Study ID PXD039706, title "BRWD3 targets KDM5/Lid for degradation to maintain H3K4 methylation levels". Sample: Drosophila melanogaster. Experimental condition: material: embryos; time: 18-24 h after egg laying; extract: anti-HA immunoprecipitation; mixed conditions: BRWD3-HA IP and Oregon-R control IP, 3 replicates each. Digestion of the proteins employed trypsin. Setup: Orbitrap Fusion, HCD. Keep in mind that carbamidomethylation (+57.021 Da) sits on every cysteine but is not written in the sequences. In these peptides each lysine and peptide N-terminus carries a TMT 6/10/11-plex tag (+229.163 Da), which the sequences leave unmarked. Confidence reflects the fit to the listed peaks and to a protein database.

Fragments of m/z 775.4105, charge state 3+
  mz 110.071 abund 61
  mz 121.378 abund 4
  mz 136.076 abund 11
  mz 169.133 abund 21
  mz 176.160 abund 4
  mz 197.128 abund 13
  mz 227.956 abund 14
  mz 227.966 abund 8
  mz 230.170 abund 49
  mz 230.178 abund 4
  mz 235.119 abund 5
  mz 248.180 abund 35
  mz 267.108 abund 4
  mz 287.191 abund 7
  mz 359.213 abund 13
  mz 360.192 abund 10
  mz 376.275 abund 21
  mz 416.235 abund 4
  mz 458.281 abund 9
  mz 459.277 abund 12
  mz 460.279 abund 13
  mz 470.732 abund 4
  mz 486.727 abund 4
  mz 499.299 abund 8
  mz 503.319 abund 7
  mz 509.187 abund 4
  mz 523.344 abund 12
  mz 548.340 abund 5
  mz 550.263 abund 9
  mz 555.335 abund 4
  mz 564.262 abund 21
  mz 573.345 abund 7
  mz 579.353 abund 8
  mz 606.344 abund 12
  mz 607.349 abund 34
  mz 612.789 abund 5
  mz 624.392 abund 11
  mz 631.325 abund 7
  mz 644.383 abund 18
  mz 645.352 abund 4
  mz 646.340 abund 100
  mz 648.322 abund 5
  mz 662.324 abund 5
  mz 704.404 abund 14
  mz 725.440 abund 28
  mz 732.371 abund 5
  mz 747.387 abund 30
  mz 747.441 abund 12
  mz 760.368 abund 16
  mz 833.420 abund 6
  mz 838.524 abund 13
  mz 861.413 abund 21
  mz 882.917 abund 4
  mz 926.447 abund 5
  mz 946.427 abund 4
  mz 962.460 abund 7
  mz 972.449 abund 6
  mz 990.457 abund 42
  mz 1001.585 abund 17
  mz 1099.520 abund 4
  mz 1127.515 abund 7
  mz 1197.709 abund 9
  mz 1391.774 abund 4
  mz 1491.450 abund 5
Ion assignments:
- 376.275: y1
- 523.344: y2
- 624.392: y3
- 725.440: y4
- 838.524: y5
- 1001.585: y6
- 1197.709: y8
- 416.235: b2
- 631.325: b4
- 760.368: b5
- 861.413: b6
- 990.457: b7
- 1127.515: b8
- 564.262: b8++
- 612.789: b9++
- 662.324: b10++
- 972.449: b7-H2O
- 732.371: a5
- 833.420: a6
- 962.460: a7
- 1099.520: a8
- 360.192: int PVY
- 110.071: immonium H
- 136.076: immonium Y
- 230.170: intact tag
ID: ADNTETEHPVYITTFK (confidence 0.99)
Mods: only the fixed ones; Chemical formula: C99[13C]8H164N22[15N]2O33; Calculated mass: 2323.2102 Da; Precursor error: -0.2 ppm; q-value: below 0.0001; Protein: Titin (sls, M9PEA0); Protein positions: 11991-12006; Neutral mass: 2323.210 Da